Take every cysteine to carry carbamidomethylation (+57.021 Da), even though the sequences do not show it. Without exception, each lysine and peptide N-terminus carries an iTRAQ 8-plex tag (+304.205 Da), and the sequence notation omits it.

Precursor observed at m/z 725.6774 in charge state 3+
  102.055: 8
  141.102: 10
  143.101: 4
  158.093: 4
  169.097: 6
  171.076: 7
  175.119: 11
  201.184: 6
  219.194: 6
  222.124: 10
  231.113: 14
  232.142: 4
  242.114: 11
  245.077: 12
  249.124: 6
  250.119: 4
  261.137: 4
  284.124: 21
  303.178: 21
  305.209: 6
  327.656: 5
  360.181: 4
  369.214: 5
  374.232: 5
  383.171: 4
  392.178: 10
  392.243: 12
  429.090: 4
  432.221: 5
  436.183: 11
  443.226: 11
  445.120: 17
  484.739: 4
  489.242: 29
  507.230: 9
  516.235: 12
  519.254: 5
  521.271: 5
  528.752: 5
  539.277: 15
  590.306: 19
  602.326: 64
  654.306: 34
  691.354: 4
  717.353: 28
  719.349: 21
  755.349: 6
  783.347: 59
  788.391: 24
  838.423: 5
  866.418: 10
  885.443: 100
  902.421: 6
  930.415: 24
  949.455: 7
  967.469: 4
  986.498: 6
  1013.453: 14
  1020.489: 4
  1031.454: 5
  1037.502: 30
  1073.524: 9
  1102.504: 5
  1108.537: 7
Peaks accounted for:
175.119 y1
232.142 y2
303.178 y3
432.221 y4
489.242 y5
602.326 y6
717.353 y7
788.391 y8
885.443 y9
443.226 y9²⁺
986.498 y10
1073.524 y11
392.243 b1
539.277 b2
654.306 b3
783.347 b4
930.415 b5
1031.454 b6
1102.504 b7
158.093 y1-NH3
484.739 y10-H2O²⁺
528.752 y11-NH3²⁺
521.271 b2-H2O
590.306 b3-CH4SO
719.349 b4-CH4SO
866.418 b5-CH4SO
967.469 b6-CH4SO
1013.453 b6-H2O
755.349 a4
902.421 a5
141.102 internal-PA-CO
169.097 internal-PA
231.113 internal-FT-H2O
245.077 internal-DE
249.124 internal-FT
284.124 internal-PAD
102.055 imm. E
305.209 tag ion
Match: SM(ox)DEFTASTPADLGEAGR, 99%
Mods: oxidation on M2
Molecular formula: C83[13C]7H143N24[15N]O35S
Mass error: -0.0 ppm
Cleavages seen: 17 of 17
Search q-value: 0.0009
Order not shown by the fragments: none

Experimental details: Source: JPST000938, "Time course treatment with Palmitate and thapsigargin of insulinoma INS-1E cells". The sample derives from Rattus rattus. Recorded for this sample: material: INS-1E insulinoma cells; strain: INS-1E. The protease here was trypsin. Data were collected with HCD fragmentation on LTQ Orbitrap Velos.